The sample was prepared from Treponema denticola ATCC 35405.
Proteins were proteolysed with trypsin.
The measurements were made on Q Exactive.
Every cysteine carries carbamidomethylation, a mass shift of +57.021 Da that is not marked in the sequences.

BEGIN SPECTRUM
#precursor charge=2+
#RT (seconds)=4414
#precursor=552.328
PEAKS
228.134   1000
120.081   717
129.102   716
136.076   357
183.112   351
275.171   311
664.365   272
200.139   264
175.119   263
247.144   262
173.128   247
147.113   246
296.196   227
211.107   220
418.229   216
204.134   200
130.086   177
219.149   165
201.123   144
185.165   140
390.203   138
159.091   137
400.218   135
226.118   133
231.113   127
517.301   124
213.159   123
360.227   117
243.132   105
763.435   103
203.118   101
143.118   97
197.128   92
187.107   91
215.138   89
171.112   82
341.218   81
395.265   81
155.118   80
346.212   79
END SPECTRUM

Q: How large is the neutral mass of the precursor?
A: Neutral mass: 1102.641 Da; formula: (m/z − 1.00728) × 2.

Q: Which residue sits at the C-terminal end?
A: Lysine (K)

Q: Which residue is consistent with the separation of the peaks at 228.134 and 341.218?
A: A residue mass of 113.084, that of leucine or isoleucine (L/I), matches the observed gap of 113.084.

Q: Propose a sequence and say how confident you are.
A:
1. LNIVFVE(+14.02)AGK, fairly confident

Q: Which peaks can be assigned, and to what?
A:
imm. F 120.081
y1-H2O+ 129.102
y1-NH3+ 130.086
y1+ 147.113
internal-IV-CO 185.165
y2-NH3+ 187.107
a2+ 200.139
y2+ 204.134
b2-NH3+ 211.107
internal-IV 213.159
internal-VE(+14.02)-CO 215.138
internal-VF-CO 219.149
b2+ 228.134
internal-VE(+14.02) 243.132
internal-VF 247.144
y3+ 275.171
b3+ 341.218
internal-VFV 346.212
internal-IVF 360.227
internal-FVE(+14.02) 390.203
y4-H2O+ 400.218
y4+ 418.229
y5+ 517.301
y6+ 664.365
y7+ 763.435

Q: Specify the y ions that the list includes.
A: y1, y2, y3, y4, y5, y6 and y7.

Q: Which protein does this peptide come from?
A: SsuA/THI5-like domain-containing protein (TDE_0212, Q73R79), residues 282 to 291.